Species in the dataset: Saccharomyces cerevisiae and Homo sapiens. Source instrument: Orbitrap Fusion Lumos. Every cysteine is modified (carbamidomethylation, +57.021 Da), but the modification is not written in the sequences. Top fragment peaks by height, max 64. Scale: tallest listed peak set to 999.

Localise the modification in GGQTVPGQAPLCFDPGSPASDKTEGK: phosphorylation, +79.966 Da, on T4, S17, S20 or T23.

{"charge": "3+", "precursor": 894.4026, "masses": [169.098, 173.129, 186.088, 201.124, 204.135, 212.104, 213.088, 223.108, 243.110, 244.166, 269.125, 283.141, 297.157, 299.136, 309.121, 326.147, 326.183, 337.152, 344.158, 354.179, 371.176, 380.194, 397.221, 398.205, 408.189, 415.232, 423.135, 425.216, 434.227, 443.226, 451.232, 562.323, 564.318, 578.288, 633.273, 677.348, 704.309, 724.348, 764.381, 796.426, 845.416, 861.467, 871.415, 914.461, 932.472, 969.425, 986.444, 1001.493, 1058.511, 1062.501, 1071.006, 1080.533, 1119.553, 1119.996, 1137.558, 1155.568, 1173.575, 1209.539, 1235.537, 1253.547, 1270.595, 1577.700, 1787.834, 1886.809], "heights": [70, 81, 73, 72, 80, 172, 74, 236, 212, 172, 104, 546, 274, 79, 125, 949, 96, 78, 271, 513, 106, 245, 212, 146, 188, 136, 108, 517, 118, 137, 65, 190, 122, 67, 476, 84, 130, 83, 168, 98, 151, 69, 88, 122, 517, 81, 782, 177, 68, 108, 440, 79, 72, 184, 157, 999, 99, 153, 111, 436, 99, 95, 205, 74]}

A fit to y7 at 764.381 and y9 at 932.472 is obtained with S17 and not with S20. Fits S17, not T23: y5 at 562.323, y7 at 764.381 and y9 at 932.472. There is a fit between b4 at 344.158, y21++ at 1119.996 and y12 at 1253.547 and S17, and none between b4 at 344.158, y21++ at 1119.996 and y12 at 1253.547 and T4. S17 is the modified position, so the peptide reads GGQTVPGQAPLCFDPGS[Phospho]PASDKTEGK.

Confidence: secure
Marked peaks:
  1155.568 y12-H3PO4
  326.147 b4-H2O
  283.141 int. PGQ
  425.216 b5-H2O
  932.472 y9
  354.179 int. PGQA
  633.273 int. PLCFD
  1071.006 y21-H3PO4++
  1253.547 y12
  297.157 int. QAP
  344.158 b4
  243.110 b3
  1787.834 y17-H3PO4
  562.323 y5
  1119.996 y21++
  1001.493 y10-H3PO4
  764.381 y7
  443.226 b5
  415.232 a5
  914.461 y9-H2O
  564.318 int. PGQAPL
  434.227 y4
  1235.537 y12-H2O
  423.135 int. CFD
  371.176 int. PLC
  1270.595 y13-H3PO4
  1577.700 y15-H3PO4
  677.348 y6
  173.129 int. TV-CO
  204.135 y2
  213.088 int. DP
  186.088 int. GQ
  201.124 int. TV
  169.098 int. AP
  1058.511 y11-H3PO4
  578.288 y12-H3PO4++
  451.232 int. PGQAP